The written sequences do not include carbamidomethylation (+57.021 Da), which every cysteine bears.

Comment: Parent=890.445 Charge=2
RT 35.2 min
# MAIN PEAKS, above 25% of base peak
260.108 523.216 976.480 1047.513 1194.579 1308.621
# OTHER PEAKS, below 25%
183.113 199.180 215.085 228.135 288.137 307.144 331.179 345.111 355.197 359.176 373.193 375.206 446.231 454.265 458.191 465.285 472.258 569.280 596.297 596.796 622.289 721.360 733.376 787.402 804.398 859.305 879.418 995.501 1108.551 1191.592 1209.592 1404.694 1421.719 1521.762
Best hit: AGMVLNFAPSAVVSECK
Assignment confidence: 99%
Chemical formula: C77H126N20O24S2; Bond coverage: 11 of 16; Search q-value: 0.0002; Measured neutral mass: 1778.875 Da; Order taken from the database: A1-M3, S10-A11, S14-E15, C16-K17
Peak assignments: 228.14: int(LN); 260.11: b3; 288.14: int(GMV); 307.14: y2; 331.18: a4; 355.20: int(PSAV); 359.18: b4; 375.21: int(LNF); 454.27: int(PSAVV); 472.26: b5; 523.22: y4; 569.28: b6-NH3; 622.29: y5; 721.36: y6; 733.38: b7; 804.40: b8; 879.42: y8; 976.48: y9; 1047.51: y10; 1194.58: y11; 1308.62: y12; 1404.69: y13-NH3; 1421.72: y13

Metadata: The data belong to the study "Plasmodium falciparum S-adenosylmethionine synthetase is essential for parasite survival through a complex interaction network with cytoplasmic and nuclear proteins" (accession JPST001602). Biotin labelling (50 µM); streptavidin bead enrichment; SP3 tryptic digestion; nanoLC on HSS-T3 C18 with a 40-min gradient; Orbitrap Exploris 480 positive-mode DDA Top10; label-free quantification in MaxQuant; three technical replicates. The sample: organism: Plasmodium falciparum; strain: NF54; extract: streptavidin pull-down of biotinylated proteins; method: nanoLC-MS/MS Orbitrap Exploris 480 DDA positive mode. Enzymatic digestion was performed using trypsin. The technique used to fragment the peptides was HCD.